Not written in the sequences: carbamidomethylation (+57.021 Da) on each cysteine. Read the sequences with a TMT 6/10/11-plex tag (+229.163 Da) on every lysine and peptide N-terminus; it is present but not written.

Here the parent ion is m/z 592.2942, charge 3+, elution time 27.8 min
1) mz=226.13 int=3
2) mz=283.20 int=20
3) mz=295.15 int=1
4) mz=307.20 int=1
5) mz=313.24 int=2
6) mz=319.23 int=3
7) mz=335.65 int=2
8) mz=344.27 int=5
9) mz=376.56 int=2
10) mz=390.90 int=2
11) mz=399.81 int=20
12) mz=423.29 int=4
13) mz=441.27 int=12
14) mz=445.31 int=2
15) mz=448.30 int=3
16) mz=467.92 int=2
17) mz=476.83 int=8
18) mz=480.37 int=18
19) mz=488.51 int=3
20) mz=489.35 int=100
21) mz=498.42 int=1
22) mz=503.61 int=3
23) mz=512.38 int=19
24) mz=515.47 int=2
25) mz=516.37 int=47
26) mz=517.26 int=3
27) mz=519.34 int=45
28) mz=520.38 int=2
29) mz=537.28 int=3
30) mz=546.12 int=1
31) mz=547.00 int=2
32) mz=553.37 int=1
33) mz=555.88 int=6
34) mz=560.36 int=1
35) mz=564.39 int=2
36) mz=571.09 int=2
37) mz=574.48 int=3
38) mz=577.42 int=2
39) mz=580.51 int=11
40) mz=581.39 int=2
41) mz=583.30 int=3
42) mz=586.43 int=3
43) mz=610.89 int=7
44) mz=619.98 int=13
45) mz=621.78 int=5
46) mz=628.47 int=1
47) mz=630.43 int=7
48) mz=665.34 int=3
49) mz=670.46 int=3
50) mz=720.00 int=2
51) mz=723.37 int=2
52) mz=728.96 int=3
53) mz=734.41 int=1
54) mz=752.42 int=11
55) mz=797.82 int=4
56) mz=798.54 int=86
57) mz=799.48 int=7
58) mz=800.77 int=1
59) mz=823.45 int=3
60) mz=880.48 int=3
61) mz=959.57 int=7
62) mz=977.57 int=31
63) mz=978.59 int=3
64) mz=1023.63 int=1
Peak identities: 319.23: y3; 399.81: b6²⁺; 445.31: b2; 448.30: b7²⁺; 467.92: b8-H2O²⁺; 476.83: b8²⁺; 480.37: y9-H2O²⁺; 489.35: y9²⁺; 512.38: b9²⁺; 516.37: b3; 517.26: b3 13C; 519.34: y4-H2O; 537.28: y4; 547.00: b10-H2O²⁺; 555.88: b10²⁺; 610.89: b11-H2O²⁺; 619.98: b11²⁺; 630.43: y12²⁺; 665.34: y5; 670.46: b5; 720.00: b12-H2O²⁺; 728.96: b12²⁺; 752.42: y6; 798.54: b6; 799.48: b6 13C; 823.45: y7; 880.48: y8; 977.57: y9; 978.59: y9 13C; 1023.63: b9
Plausible peptides:
1. SQAPGQPGASQW[Dioxidation]GSR	0.90
Chemical formula: C71[13C]4H116N23[15N]O26
Error: +0.6 ppm
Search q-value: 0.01
Source protein: DAZ-associated protein 1 (DAZAP1, Q96EP5)
Taxon: Homo sapiens
Residues whose order the peaks leave open: S1-Q2, P4-G5, G13-R15

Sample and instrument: Organism(s): Homo sapiens. Sample conditions: run type: fraction series; strain: Jurkat; material: cells; health: T-cell acute lymphoblastic leukemia cell line; time: 4 hours; tmt channels: vehicle (DMSO) x3, ALV1 1 µM, ALV2 1 µM; fraction: 18. Cleavage enzyme: trypsin. Recorded with CID fragmentation (instrument: Orbitrap Fusion Lumos). Fragment tolerance: 0.5 m/z.